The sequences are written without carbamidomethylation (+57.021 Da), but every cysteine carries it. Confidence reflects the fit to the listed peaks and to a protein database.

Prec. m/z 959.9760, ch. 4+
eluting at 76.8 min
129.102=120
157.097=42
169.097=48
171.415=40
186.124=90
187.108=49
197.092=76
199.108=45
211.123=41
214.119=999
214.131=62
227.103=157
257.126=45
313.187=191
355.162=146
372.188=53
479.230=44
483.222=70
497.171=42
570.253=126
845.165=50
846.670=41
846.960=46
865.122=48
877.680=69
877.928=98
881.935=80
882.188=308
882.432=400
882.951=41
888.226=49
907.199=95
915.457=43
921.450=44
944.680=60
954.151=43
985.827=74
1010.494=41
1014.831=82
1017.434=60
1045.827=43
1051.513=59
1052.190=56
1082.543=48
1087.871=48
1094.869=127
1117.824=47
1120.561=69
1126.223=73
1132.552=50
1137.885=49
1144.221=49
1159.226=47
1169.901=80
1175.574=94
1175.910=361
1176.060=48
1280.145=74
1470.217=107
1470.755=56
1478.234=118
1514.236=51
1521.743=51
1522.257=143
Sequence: VNVPEQQSPETAAVCKNEKLLNKLESSSYNKSNM (about even, 60%); else something unlisted (about even, 40%)
Neutral mass: 3835.875 Da
Peak identities: 186.124 (a2); 197.092 (b2-NH3); 214.119 (b2); 313.187 (b3); 355.162 (int(PEQ)); 372.188 (int(KNE)); 479.230 (y4); 483.222 (int(PEQQ)); 570.253 (int(PEQQS)); 881.935 (y31++++); 882.188 (y31++++ isotope); 882.432 (b8); 985.827 (y26+++); 1014.831 (y27+++); 1017.434 (y9); 1175.574 (y31+++); 1175.910 (y31+++ isotope); 1478.234 (y26++); 1521.743 (y27++); 1522.257 (y27++ isotope)

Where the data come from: For digestion, Asp-N was used. Precursors were fragmented using HCD; instrument: Orbitrap Exploris 480.